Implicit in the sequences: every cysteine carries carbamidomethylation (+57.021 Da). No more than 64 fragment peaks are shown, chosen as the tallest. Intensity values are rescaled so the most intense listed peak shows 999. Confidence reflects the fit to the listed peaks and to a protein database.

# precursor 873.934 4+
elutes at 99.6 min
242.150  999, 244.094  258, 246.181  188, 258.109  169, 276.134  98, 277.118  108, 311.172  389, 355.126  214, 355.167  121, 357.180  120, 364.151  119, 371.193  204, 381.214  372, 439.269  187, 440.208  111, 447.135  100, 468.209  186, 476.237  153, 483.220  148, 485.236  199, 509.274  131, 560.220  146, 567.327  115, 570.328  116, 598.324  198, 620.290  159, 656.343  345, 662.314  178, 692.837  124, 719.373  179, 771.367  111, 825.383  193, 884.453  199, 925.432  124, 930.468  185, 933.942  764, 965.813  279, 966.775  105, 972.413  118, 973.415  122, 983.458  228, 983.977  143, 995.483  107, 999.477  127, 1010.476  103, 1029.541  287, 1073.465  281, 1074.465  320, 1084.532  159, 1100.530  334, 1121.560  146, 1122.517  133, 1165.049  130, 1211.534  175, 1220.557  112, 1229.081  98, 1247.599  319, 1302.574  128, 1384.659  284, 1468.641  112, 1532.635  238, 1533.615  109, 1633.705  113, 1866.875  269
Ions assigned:
mz,ion
242.150,b(2)
244.094,EN internal
258.109,QE internal
276.134,FQ internal
277.118,FE internal
311.172,PNV internal
357.180,ENL internal
364.151,SFE internal
371.193,b(3)
381.214,y(3)
439.269,PNVK internal
468.209,b(4)-17
483.220,PEQQ internal
485.236,b(4)
509.274,y(4)
567.327,PNVKQ internal
570.328,a(5)
598.324,b(5)
656.343,y(5)
692.837,y(11)^2
771.367,y(6)
884.453,y(7)
925.432,y(15)-17^2
933.942,y(15)^2
965.813,y(24)^3
995.483,b(25)^3
999.477,y(8)
1084.532,y(27)^3
1100.530,y(9)
1165.049,y(19)^2
1220.557,y(20)-17^2
1229.081,y(20)^2
1247.599,y(10)
1384.659,y(11)
1866.875,y(15)
Leading candidate: LQENLPNVKQSFEVPEQQHFTDLDFQFSK
Confidence in the match: near certain, 99%
Formula: C158H234N40O50
Theoretical neutral mass: 3491.6997 Da
Explained intensity: 63%
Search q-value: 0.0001
From protein: Egg-specific protein (693022, Q17219)
Location: 513-541
Precursor neutral mass: 3491.707 Da
Further peaks fit a co-eluting peptide: ITDDDLTM[Oxidation]YWDDVK (2+), giving y(2) 246.181, y(4) 476.237, b(5) 560.220, y(5) 662.314, y(6) 825.383, y(7) 972.413, y(8) 1073.465

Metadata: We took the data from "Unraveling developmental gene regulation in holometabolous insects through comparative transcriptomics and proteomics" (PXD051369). Sample origin: Bombyx mori. The enzyme used for digestion was trypsin. Mass spectrometer: Orbitrap Exploris 480. Fragmentation method: HCD.